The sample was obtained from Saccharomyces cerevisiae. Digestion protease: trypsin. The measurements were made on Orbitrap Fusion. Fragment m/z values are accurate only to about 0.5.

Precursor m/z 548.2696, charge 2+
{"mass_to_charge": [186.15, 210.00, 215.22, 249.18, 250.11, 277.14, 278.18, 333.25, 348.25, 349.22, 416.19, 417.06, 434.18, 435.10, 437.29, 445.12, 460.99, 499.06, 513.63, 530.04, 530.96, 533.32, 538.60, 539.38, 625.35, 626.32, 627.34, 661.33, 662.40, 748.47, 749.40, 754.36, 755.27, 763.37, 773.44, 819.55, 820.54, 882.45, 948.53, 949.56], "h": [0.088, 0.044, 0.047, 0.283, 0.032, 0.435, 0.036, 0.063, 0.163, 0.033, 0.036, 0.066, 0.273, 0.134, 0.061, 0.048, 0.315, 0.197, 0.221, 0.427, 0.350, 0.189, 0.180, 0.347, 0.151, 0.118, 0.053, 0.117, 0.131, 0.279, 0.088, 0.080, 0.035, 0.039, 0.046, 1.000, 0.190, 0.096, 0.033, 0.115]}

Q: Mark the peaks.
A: 533.32 (y4), 748.47 (y6 +KS), 819.55 (y7 +A), 948.53 (y8 +E), 277.14 (b2 +FE), 348.25 (b3 +A), 949.56 (b8), 249.18 (a2), 539.38 (parent-H2O++), 749.40 (y6 iso1)

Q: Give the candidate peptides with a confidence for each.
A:
- FEAKSEQEK | probable, 95%

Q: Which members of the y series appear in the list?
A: y4, y6, y7 and y8.

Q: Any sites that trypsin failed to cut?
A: 1 missed, following K4.